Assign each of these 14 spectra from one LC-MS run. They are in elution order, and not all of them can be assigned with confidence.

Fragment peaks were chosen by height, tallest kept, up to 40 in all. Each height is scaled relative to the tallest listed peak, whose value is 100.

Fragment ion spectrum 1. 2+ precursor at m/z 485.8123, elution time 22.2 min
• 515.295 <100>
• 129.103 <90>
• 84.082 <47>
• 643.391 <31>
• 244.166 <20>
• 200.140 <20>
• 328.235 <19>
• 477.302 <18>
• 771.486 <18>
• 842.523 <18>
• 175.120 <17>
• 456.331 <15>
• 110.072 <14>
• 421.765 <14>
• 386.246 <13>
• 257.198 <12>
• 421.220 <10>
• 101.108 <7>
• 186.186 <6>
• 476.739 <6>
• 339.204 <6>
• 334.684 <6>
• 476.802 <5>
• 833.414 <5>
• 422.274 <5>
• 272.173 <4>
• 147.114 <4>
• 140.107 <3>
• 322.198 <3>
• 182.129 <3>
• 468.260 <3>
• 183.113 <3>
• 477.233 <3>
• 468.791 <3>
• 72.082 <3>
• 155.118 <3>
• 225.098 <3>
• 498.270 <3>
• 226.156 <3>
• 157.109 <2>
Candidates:
1) KAKKPAATR (firm)
PTMs: none; Bonds covered: 5 of 8; Taxon: Homo sapiens; Precursor neutral mass: 969.610 Da
Explained peaks: {"y1 +R": 175.12, "y5": 515.30, "y6 +K": 643.39, "y6^2+": 322.20, "y7 +K": 771.49, "y7^2+": 386.25, "y8 +A": 842.52, "y8^2+": 421.77, "b2 +KA": 200.14, "b3 +K": 328.24, "b4 +K": 456.33, "y1-18": 157.11, "y5-17": 498.27, "b2-18": 182.13, "b2-17": 183.11, "a1": 101.11, "precursor-17^2+": 477.30, "int KP": 226.16, "int KK": 257.20, "immonium K-17": 84.08}

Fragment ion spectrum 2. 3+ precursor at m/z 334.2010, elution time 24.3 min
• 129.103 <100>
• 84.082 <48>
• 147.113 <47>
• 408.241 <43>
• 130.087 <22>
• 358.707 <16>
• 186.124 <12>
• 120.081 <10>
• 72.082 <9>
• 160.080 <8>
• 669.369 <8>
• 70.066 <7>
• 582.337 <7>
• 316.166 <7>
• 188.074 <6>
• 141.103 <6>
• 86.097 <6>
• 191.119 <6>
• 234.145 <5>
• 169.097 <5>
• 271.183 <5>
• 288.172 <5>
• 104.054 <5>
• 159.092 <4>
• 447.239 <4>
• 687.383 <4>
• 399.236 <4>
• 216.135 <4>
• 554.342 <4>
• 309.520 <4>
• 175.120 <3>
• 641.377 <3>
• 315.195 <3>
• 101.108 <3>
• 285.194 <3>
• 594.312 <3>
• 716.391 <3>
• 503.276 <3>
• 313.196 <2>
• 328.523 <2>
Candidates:
1) GKVGRPTASK (firm)
PTMs: none; Bonds covered: 5 of 9; Taxon: Homo sapiens; Precursor neutral mass: 999.581 Da
Explained peaks: {"y1 +K": 147.11, "y2 +S": 234.15, "y7^2+": 358.71, "y8^2+ +V": 408.24, "y9^3+ +K": 315.20, "b2 +GK": 186.12, "b3 +V": 285.19, "y1-18": 129.10, "y1-17": 130.09, "y2-18": 216.14, "y6-18": 641.38, "y8-18^2+": 399.24, "b2-17": 169.10, "precursor-17^3+": 328.52, "immonium P": 70.07, "immonium V": 72.08, "immonium K-17": 84.08, "immonium K": 101.11}

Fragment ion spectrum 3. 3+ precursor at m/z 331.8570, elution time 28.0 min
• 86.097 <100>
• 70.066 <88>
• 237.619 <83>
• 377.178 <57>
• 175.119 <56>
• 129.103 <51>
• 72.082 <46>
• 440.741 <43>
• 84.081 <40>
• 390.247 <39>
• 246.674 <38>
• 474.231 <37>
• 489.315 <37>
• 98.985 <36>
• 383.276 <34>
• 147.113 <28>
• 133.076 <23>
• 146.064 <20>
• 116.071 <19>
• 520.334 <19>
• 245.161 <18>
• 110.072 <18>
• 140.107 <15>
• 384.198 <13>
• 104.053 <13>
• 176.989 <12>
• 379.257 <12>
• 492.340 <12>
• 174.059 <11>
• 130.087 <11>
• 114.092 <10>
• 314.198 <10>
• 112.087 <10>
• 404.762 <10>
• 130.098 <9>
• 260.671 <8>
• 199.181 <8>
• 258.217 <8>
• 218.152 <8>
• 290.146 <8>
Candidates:
1) LLRHPSDR (firm)
PTMs: none; Bonds covered: 7 of 7; Taxon: Homo sapiens; Precursor neutral mass: 992.549 Da
Explained peaks: {"y1 +R": 175.12, "y2 +D": 290.15, "y3 +S": 377.18, "y4 +P": 474.23, "y4^2+": 237.62, "y6^2+ +RH": 384.20, "y7^2+ +L": 440.74, "b3 +LLR": 383.28, "b4 +H": 520.33, "b4^2+": 260.67, "a2": 199.18, "a4": 492.34, "immonium P": 70.07, "immonium L/I": 86.10, "immonium H": 110.07, "immonium R-17": 112.09}

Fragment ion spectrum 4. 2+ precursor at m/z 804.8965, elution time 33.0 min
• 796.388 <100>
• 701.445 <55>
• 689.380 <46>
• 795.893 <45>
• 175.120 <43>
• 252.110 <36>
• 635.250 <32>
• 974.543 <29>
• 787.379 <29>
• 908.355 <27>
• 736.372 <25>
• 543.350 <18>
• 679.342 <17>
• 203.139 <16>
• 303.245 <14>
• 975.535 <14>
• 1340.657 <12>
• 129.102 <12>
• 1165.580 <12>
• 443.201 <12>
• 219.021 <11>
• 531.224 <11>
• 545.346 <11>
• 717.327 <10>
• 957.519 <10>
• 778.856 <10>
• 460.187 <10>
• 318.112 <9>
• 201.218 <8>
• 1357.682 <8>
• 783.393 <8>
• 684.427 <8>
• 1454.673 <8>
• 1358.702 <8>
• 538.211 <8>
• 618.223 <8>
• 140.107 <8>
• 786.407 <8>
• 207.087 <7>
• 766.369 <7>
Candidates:
1) HNGPNDASDGTVRLR (good)
PTMs: none; Bonds covered: 5 of 14; Taxon: Homo sapiens; Precursor neutral mass: 1607.778 Da
Explained peaks: {"y1 +R": 175.12, "y6": 701.45, "y9 +ASD": 974.54, "y13": 1357.68, "y13^2+": 679.34, "y14^2+ +N": 736.37, "b2 +HN": 252.11, "b6": 635.25, "b9 +ASD": 908.36, "y6-17": 684.43, "y9-17": 957.52, "y13-17": 1340.66, "b6-17": 618.22, "precursor-18^2+": 795.89, "precursor-17^2+": 796.39}

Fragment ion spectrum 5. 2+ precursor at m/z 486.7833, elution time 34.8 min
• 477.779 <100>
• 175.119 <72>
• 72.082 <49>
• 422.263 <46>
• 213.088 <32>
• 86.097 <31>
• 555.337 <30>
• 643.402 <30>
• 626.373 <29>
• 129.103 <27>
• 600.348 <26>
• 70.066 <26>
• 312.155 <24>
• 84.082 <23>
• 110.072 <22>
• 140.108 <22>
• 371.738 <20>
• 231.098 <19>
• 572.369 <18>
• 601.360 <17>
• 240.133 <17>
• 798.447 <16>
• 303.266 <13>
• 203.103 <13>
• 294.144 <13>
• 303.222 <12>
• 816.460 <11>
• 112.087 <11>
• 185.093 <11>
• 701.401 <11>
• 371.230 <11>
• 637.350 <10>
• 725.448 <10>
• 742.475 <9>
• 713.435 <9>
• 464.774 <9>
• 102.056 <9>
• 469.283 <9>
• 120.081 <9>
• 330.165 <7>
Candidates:
1) ETVAGALRR (good)
PTMs: none; Bonds covered: 5 of 8; Taxon: Homo sapiens; Precursor neutral mass: 971.552 Da
Explained peaks: {"y1 +R": 175.12, "y5": 572.37, "y6 +A": 643.40, "y7 +V": 742.48, "y7^2+": 371.74, "y8^2+ +T": 422.26, "b2 +ET": 231.10, "b3 +V": 330.17, "b8": 798.45, "y5-17": 555.34, "y6-17": 626.37, "y7-17": 725.45, "b2-18": 213.09, "b3-18": 312.16, "a1": 102.06, "a2": 203.10, "precursor-18^2+": 477.78, "immonium V": 72.08, "immonium L/I": 86.10, "immonium R-17": 112.09}

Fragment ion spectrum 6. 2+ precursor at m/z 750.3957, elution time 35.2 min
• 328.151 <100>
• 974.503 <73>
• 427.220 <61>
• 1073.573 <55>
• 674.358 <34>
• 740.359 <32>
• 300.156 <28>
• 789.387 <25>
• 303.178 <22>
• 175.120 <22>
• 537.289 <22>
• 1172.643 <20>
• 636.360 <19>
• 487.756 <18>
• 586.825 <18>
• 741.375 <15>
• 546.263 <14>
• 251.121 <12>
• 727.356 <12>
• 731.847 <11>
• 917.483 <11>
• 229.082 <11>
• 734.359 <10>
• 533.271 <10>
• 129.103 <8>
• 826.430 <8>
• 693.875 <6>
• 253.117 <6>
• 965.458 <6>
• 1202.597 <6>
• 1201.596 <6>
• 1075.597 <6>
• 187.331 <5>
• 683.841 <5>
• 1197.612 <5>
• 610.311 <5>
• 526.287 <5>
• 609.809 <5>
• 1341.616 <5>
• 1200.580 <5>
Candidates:
1) [+42.0106]-ADVVVGKDKGGEQR (firm)
PTMs: acetylation on the N-terminus; Bonds covered: 11 of 13; Taxon: Homo sapiens; Precursor neutral mass: 1498.777 Da
Explained peaks: {"y1 +R": 175.12, "y2 +Q": 303.18, "y5 +GGE": 546.26, "y6 +K": 674.36, "y7 +D": 789.39, "y8 +K": 917.48, "y9 +G": 974.50, "y9^2+": 487.76, "y10 +V": 1073.57, "y10^2+": 537.29, "y11 +V": 1172.64, "y11^2+": 586.83, "y12^2+ +V": 636.36, "y13^2+ +D": 693.88, "b2 +[+42.0106]-AD": 229.08, "b3 +V": 328.15, "b4 +V": 427.22, "b5 +V": 526.29, "b8 +GKD": 826.43, "b12": 1197.61, "a3": 300.16}

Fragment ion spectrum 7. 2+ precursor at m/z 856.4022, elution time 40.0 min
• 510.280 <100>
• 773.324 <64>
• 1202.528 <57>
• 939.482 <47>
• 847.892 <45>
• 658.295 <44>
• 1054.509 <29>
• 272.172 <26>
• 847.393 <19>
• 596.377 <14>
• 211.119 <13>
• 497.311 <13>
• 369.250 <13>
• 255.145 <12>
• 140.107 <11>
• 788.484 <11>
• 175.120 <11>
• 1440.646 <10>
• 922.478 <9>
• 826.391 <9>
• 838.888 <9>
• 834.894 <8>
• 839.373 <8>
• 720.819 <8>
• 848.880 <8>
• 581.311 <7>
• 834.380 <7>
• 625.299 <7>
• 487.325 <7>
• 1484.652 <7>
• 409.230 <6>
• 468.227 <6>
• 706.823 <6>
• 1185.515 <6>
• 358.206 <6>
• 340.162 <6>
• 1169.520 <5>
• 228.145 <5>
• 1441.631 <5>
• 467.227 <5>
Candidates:
1) AREWDDWKDTHPR (firm)
PTMs: none; Bonds covered: 8 of 12; Precursor neutral mass: 1710.790 Da
Explained peaks: {"y1 +R": 175.12, "y2 +P": 272.17, "y3 +H": 409.23, "y4 +T": 510.28, "y5 +D": 625.30, "y7 +WK": 939.48, "y8 +D": 1054.51, "y11 +EWD": 1484.65, "b2 +AR": 228.15, "b5 +EWD": 658.30, "b6 +D": 773.32, "b9 +WKD": 1202.53, "b11 +TH": 1440.65, "b11^2+": 720.82, "y2-17": 255.15, "b2-17": 211.12, "b3-17": 340.16, "precursor-18^2+": 847.39, "precursor-17^2+": 847.89}

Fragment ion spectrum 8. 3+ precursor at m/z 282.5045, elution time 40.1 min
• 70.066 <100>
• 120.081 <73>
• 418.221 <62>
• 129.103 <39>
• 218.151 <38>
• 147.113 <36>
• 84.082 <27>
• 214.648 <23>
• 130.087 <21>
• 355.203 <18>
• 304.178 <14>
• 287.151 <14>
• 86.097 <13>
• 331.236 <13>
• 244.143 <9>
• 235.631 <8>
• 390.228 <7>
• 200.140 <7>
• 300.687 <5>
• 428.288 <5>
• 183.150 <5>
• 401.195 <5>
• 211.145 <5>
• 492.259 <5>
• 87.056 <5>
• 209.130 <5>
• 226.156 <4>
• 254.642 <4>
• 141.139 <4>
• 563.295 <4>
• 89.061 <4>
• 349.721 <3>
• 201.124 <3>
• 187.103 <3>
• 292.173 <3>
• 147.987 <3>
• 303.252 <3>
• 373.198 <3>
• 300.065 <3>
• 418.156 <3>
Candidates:
1) KKSHFAK (speculative)
Precursor neutral mass: 844.492 Da
Explained peaks: {"y1 +K": 147.11, "y2 +A": 218.15, "b2^2+ +KK": 129.10, "y1-17": 130.09, "y2-18": 200.14, "y2-17": 201.12, "immonium K-17": 84.08, "immonium F": 120.08}

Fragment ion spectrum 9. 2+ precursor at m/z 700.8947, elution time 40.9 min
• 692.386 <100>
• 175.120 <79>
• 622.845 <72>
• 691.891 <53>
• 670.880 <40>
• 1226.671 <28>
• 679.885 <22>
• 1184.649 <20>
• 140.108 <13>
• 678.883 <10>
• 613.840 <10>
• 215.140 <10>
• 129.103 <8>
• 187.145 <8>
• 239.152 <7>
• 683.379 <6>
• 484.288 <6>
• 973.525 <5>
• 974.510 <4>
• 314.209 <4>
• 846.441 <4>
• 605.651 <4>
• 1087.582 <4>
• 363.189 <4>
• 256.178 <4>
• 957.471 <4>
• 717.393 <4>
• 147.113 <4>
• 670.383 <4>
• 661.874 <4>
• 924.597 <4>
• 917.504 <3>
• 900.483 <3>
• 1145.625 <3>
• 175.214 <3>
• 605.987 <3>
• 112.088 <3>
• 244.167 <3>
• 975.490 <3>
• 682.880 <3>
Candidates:
1) VRVELSTGMPRR (good)
PTMs: none; Bonds covered: 5 of 11; Taxon: Homo sapiens; Precursor neutral mass: 1399.775 Da
Explained peaks: {"y1 +R": 175.12, "y6": 717.39, "y8 +LS": 917.50, "y10 +VE": 1145.63, "b2 +VR": 256.18, "b4 +VE": 484.29, "b9": 973.53, "b11 +PR": 1226.67, "b11^2+": 613.84, "y8-17": 900.48, "b2-17": 239.15, "precursor-18^2+": 691.89, "precursor-17^2+": 692.39, "immonium R-17": 112.09}

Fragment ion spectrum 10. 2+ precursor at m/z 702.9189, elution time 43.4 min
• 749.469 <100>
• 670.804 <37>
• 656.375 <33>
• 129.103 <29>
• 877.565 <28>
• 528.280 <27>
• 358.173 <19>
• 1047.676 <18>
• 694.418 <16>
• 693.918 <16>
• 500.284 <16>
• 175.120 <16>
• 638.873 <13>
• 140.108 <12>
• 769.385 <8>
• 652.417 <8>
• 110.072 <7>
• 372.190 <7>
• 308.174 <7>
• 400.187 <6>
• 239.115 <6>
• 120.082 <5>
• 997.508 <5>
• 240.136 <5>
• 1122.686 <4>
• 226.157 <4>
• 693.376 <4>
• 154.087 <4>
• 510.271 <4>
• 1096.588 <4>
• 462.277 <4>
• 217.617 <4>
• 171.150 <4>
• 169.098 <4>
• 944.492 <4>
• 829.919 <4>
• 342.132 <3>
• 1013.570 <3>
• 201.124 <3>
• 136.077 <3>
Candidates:
1) KGGDGIKPPPIIGR (good)
PTMs: none; Bonds covered: 6 of 13; Taxon: Homo sapiens; Precursor neutral mass: 1403.823 Da
Explained peaks: {"y1 +R": 175.12, "y6": 652.42, "y7 +P": 749.47, "y8 +K": 877.57, "y10 +GI": 1047.68, "y13^2+ +GGD": 638.87, "b4": 358.17, "b6 +GI": 528.28, "b7 +K": 656.38, "b2-17": 169.10, "b6-18": 510.27, "a6": 500.28, "precursor-18^2+": 693.92, "int KP": 226.16, "precursor-18^2+ M+1": 694.42}

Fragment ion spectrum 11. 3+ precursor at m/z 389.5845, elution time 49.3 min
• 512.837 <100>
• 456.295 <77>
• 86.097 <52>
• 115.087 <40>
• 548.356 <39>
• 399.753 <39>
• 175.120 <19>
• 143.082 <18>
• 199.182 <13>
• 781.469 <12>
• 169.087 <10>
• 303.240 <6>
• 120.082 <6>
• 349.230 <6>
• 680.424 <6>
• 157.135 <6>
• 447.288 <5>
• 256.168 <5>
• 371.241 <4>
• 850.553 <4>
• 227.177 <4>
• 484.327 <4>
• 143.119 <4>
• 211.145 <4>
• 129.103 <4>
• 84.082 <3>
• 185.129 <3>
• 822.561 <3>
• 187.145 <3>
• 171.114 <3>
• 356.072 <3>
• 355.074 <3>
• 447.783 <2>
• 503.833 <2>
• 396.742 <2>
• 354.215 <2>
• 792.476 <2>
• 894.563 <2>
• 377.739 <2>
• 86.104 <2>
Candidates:
1) AALLTGRLPVR (firm)
PTMs: none; Bonds covered: 9 of 10; Taxon: Homo sapiens; Precursor neutral mass: 1165.732 Da
Explained peaks: {"y1 +R": 175.12, "y3 +PV": 371.24, "y4 +L": 484.33, "y6^2+ +GR": 349.23, "y7^2+ +T": 399.75, "y8^2+ +L": 456.30, "y9^2+ +L": 512.84, "y10^2+ +A": 548.36, "b2 +AA": 143.08, "b3 +L": 256.17, "b9^2+": 447.29, "y3-17": 354.22, "y6-17": 680.42, "y7-17": 781.47, "y8-17": 894.56, "y8-17^2+": 447.78, "y9-18^2+": 503.83, "a2": 115.09, "int AL-28": 157.14, "int AL": 185.13, "int LL-28": 199.18, "int LP": 211.15, "int LL": 227.18, "immonium L/I": 86.10}

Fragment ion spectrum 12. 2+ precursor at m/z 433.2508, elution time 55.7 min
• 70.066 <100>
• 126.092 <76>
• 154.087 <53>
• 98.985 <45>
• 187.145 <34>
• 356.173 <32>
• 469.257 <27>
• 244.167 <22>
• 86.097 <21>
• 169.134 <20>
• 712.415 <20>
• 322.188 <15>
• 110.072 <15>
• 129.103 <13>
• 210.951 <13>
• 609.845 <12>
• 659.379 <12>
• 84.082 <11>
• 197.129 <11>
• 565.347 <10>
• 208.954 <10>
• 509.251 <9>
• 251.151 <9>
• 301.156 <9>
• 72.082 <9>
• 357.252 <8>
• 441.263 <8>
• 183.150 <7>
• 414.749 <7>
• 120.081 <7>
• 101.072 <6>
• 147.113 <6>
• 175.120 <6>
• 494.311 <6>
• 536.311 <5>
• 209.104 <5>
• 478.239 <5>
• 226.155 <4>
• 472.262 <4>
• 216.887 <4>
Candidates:
1) SRQHIPK (good)
PTMs: none; Bonds covered: 4 of 6; Taxon: Homo sapiens; Precursor neutral mass: 864.487 Da
Explained peaks: {"y1 +K": 147.11, "y2 +P": 244.17, "y3 +I": 357.25, "y4 +H": 494.31, "y1-18": 129.10, "y2-18": 226.16, "immonium P": 70.07, "immonium K-17": 84.08, "immonium L/I": 86.10, "immonium Q": 101.07, "immonium H": 110.07}

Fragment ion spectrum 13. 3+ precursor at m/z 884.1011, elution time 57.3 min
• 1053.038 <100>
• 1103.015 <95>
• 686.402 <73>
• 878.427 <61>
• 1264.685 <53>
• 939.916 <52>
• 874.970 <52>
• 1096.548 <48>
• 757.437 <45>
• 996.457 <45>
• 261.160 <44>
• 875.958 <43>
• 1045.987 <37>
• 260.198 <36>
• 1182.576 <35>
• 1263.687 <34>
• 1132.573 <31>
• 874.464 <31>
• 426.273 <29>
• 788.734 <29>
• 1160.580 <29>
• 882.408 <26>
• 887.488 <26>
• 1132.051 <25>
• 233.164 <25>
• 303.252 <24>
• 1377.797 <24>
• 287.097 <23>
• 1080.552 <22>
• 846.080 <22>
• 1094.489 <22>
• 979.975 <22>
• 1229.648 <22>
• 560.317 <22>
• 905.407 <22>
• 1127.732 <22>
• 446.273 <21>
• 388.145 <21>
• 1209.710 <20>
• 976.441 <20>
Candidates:
1) NGDTASPKEYTAGREADDIVNWLK (good)
PTMs: none; Bonds covered: 12 of 23; Taxon: Homo sapiens; Precursor neutral mass: 2649.281 Da
Explained peaks: {"y2 +LK": 260.20, "y3 +W": 446.27, "y4 +N": 560.32, "y7 +DIV": 887.49, "y15^2+": 875.96, "y18^2+ +PKE": 1053.04, "y19^2+ +S": 1096.55, "y20^2+ +A": 1132.05, "y21^2+ +T": 1182.58, "y21^3+": 788.73, "y23^3+ +GD": 846.08, "b3 +NGD": 287.10, "b4 +T": 388.15, "b17^2+": 882.41, "b18^2+ +D": 939.92, "b19^2+ +I": 996.46, "b20^2+ +V": 1045.99, "b21^2+ +N": 1103.02, "b21-17^2+": 1094.49, "precursor-17^3+": 878.43}

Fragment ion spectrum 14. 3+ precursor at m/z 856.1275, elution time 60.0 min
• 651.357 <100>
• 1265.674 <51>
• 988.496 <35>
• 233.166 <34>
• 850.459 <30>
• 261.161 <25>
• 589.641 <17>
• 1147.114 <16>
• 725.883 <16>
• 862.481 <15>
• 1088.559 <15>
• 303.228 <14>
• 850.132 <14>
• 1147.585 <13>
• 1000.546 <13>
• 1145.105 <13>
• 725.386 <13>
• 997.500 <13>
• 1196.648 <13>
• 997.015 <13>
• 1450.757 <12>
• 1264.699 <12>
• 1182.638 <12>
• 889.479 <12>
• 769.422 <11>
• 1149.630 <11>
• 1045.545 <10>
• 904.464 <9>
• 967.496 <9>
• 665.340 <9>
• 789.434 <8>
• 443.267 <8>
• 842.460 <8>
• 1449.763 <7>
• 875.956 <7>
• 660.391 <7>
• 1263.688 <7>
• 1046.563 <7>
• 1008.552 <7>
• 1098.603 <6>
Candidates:
1) FLLSLPEHRGDAAVRDELMAAVR (good)
PTMs: none; Bonds covered: 8 of 22; Taxon: Homo sapiens; Precursor neutral mass: 2565.361 Da
Explained peaks: {"y6": 660.39, "y7 +E": 789.43, "y8 +D": 904.46, "y12^2+": 651.36, "y18^2+": 997.02, "b2 +FL": 261.16, "b11": 1265.67, "b16^2+": 889.48, "b21^2+": 1147.11, "b22^2+ +V": 1196.65, "y18-17^2+": 988.50, "y20-17^2+": 1088.56, "y21-17^2+": 1145.11, "b4-18": 443.27, "a2": 233.17, "precursor-18^3+": 850.13, "precursor-17^3+": 850.46}

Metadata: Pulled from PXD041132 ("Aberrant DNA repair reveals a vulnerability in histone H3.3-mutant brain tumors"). Sample species: Homo sapiens. Sample details: strain: U2OS; material: cells (histone gel bands from total extract). Digested with trypsin. Instrument and fragmentation method: Q Exactive HF, HCD.